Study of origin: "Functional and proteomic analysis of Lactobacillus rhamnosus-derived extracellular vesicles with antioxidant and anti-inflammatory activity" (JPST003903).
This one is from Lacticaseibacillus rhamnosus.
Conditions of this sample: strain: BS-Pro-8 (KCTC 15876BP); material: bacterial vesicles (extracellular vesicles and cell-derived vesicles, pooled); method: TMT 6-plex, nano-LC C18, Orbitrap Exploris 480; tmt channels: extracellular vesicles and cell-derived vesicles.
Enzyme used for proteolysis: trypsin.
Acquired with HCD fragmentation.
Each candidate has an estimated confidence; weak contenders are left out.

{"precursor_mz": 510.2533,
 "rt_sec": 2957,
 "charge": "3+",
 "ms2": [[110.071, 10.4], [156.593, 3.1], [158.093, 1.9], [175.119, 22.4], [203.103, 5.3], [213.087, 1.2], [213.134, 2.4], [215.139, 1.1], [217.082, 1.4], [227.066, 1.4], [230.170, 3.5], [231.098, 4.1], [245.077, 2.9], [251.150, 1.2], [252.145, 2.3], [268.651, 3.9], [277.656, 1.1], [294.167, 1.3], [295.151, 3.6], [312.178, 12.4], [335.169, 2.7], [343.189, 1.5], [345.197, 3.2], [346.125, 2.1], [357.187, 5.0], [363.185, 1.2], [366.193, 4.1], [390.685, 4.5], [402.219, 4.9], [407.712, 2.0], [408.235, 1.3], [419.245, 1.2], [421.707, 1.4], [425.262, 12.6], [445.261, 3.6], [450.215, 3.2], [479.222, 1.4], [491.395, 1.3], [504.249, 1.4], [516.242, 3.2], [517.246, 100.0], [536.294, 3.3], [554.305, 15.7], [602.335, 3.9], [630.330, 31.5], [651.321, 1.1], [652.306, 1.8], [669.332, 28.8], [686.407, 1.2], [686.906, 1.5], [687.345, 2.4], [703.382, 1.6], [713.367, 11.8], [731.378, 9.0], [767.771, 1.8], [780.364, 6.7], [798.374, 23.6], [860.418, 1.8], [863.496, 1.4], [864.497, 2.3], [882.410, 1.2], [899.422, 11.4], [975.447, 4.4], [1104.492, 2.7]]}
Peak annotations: [(110.07, "imm H"), (156.59, "y2++"), (158.09, "y1-NH3"), (175.12, "y1"), (203.10, "internal-TE-CO"), (213.09, "internal-TE-H2O"), (213.13, "y3++"), (215.14, "internal-IT"), (217.08, "internal-ED-CO"), (227.07, "internal-ED-H2O"), (230.17, "whole tag"), (231.10, "internal-TE"), (245.08, "internal-ED"), (251.15, "internal-LH"), (268.65, "y4-H2O++"), (277.66, "y4++"), (294.17, "y2-H2O"), (295.15, "y2-NH3"), (312.18, "y2"), (335.17, "y5++"), (345.20, "b1"), (346.13, "internal-TED"), (390.69, "y6-H2O++"), (402.22, "b2"), (408.24, "y3-NH3"), (425.26, "y3"), (450.22, "y7++"), (504.25, "parent-H2O+++"), (517.25, "b3"), (536.29, "y4-H2O"), (554.31, "y4"), (602.34, "a4"), (630.33, "b4"), (651.32, "y5-H2O"), (652.31, "y5-NH3"), (669.33, "y5"), (703.38, "a5"), (713.37, "b5-H2O"), (731.38, "b5"), (780.36, "y6-H2O"), (798.37, "y6"), (860.42, "b6"), (899.42, "y7"), (975.45, "b7"), (1104.49, "b8")]
Rank 1: (+229.16)-DGDITEDELHR [0.99]
Molecular formula: C60[13C]4H102N17[15N]O25; Precursor mass error: +0.8 ppm; Bonds covered: 10 of 10; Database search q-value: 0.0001; Species: Lacticaseibacillus rhamnosus; Observed mass: 1527.738 Da